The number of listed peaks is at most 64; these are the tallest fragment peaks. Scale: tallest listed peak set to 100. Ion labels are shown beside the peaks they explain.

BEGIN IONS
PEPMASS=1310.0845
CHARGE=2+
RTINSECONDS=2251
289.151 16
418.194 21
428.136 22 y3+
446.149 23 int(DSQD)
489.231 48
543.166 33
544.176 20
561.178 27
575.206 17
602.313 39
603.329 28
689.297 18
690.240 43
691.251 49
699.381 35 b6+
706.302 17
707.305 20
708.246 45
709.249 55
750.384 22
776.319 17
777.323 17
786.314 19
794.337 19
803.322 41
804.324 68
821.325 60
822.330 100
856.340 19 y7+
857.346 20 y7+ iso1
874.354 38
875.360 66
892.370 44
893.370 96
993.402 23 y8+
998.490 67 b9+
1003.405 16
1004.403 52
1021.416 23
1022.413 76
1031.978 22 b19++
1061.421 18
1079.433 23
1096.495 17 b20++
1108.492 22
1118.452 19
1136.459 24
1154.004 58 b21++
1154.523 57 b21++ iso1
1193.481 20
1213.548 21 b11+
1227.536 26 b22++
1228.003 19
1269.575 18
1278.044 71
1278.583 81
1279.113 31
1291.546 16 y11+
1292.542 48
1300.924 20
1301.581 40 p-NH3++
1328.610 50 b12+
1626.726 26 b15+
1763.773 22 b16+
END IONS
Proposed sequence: SLDRNLPSDSQDLGQHGLEEDFM(+15.99), very likely
Elemental formula: C108H167N31O43S
Precursor mass error: -0.4 ppm
Matched intensity: 25%
Bond coverage: 10 of 22
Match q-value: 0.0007
Protein's organism: Homo sapiens
Stretches of unproven order: S1-L6, P7-D9, S10-Q11, L13-Q15, G17-E19

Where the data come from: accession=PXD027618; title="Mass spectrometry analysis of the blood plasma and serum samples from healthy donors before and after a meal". The sample comes from Homo sapiens. Sample details: material: blood serum; clinical group: healthy; extract: endogenous peptides (below 10 kDa ultrafiltrate, C18 desalted). The workflow contained no protease digestion step. Instrument used: Q Exactive HF.